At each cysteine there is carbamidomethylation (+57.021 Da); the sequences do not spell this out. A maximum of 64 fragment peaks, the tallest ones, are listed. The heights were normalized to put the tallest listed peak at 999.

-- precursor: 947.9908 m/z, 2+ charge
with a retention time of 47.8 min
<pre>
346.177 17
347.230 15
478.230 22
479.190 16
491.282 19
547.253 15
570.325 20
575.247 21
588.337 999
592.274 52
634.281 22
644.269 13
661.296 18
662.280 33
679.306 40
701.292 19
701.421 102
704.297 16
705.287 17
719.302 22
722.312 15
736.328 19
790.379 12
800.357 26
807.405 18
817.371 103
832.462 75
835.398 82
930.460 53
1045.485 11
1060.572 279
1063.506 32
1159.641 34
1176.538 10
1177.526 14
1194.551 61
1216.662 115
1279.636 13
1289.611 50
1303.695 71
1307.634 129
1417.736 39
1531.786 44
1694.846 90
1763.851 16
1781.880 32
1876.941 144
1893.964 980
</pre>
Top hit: ISYNNSGVLDMIPGSTVK
Certainty: 0.99
Modified residues: none; Elemental formula: C82H135N21O28S; Monoisotopic mass: 1893.9506 Da; Bond coverage: 13 of 17; Protein: LVIVD repeat-containing protein (D1632_05215, A0A3M7LEA9); Position in protein: 48-65; Observed mass: 1893.967 Da; Order not fixed by the main ion series: L9-D10, G14-S15, T16-K18
Matched peaks:
| m/z | ion |
|---|---|
| 588.337 | y6 |
| 1060.572 | y10 |
| 1307.634 | b12 |
| 1216.662 | y12 |
| 701.421 | y7 |
| 1694.846 | y16 |
| 835.398 | b8 |
| 832.462 | y8 |
| 1303.695 | y13 |
| 1194.551 | b11 |
| 592.274 | b5 |
| 1289.611 | b12-H2O |
| 1531.786 | y15 |
| 679.306 | b6 |
| 1417.736 | y14 |
| 1159.641 | y11 |
| 662.280 | b6-NH3 |
| 1063.506 | b10 |
| 1781.880 | y17 |
| 719.302 | b7-NH3 |
| 478.230 | b4 |
| 575.247 | b5-NH3 |
| 570.325 | y6-H2O |
| 491.282 | y5 |
| 736.328 | b7 |
| 807.405 | a8 |
| 661.296 | b6-H2O |
| 346.177 | b3-H2O |
| 479.190 | int SYNN |
| 347.230 | y3 |
| 1177.526 | b11-NH3 |
| 1279.636 | a12 |
| 1176.538 | b11-H2O |

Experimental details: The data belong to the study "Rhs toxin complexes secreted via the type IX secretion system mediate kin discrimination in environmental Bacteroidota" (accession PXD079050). Sample origin: Chryseobacterium nematophagum. Recorded for this sample: material: culture supernatant (secreted proteins); genotype: wild type; time: overnight culture; extract: TCA precipitation. The protease used was trypsin. MS instrument: timsTOF HT.